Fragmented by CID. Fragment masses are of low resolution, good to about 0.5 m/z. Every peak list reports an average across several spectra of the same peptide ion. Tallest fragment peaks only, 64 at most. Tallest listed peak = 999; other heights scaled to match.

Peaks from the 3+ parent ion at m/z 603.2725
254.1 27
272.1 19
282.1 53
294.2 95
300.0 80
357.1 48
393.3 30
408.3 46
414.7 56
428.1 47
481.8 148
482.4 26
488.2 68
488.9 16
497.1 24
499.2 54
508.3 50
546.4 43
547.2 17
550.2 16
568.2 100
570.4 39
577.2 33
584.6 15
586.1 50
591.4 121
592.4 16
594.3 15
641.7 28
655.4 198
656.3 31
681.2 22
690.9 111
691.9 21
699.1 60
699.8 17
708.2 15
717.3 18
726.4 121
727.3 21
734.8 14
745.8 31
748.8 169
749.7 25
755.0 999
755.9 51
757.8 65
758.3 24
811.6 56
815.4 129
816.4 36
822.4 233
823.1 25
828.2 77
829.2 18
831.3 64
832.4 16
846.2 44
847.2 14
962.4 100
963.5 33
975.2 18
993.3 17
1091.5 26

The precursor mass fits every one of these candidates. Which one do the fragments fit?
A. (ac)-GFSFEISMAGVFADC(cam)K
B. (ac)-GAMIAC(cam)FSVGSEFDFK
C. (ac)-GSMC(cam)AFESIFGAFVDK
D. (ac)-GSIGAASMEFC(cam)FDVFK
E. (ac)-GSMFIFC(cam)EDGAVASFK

Candidate D: (ac)-GSIGAASMEFC(cam)FDVFK.

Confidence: 99%
Peak labels: 294.2: y2 | 393.3: y3 | 508.3: y4 | 815.4: y6 | 408.3: y6++ | 962.4: y7 | 481.8: y7++ | 1091.5: y8 | 546.4: y8++ | 690.9: y11++ | 726.4: y12++ | 755.0: y13++ | 811.6: y14++ | 300.0: b3 | 357.1: b4 | 499.2: b6 | 717.3: b8 | 577.2: b11++ | 757.8: b14++ | 831.3: b15++ | 282.1: b3-H2O | 414.7: b9-H2O++ | 488.2: b10-H2O++ | 748.8: b14-H2O++ | 822.4: b15-H2O++ | 568.2: b11-H2O++ or b7-H2O | 655.4: y5 or y10++ | 816.4: y6 isotope | 963.5: y7 isotope